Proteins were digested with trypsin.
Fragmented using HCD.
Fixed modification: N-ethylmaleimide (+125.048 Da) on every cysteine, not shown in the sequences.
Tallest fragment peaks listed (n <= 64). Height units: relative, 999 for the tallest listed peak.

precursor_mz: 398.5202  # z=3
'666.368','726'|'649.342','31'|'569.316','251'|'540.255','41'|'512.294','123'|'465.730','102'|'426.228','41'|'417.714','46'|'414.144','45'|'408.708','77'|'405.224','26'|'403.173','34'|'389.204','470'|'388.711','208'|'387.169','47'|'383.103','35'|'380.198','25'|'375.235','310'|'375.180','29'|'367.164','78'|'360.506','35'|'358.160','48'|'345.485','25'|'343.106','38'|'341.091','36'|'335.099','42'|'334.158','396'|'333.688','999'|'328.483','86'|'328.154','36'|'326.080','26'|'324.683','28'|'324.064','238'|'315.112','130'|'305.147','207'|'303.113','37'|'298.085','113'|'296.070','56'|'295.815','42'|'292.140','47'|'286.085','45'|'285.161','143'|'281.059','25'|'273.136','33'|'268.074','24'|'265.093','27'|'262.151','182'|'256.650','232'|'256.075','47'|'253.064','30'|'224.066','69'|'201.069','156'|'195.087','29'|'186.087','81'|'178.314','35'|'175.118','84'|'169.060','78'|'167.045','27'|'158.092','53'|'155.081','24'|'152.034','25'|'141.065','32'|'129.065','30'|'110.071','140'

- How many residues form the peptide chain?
  10 amino acid residues.

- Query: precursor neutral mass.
  1192.539 Da, found by subtracting 1.00728 from the m/z and multiplying the difference by 3.

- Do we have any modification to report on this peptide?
  No, there is none to report.

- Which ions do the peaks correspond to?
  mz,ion
175.118,y1 +R
262.151,y2 +S
375.235,y3 +I
512.294,y4 +H
256.650,y4 2+
569.316,y5 +G
285.161,y5 2+
666.368,y6 +P
333.688,y6 2+
426.228,y8 2+ +GQ
540.255,y9 2+ +C
360.506,y9 3+
343.106,b2 +NC
158.092,y1-NH3
649.342,y6-NH3
324.683,y6-H2O 2+
388.711,y7-H2O 2+
389.204,y7-NH3 2+
417.714,y8-NH3 2+
326.080,b2-NH3
383.103,b3-NH3
315.112,a2
155.081,int. PG
186.087,int. GQ
195.087,int. GH
286.085,int. CG
292.140,int. PGH
405.224,int. PGHI
414.144,int. CGQ
110.071,imm H

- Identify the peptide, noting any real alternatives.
  NCGQPGHISR
Chance of being right: 0.99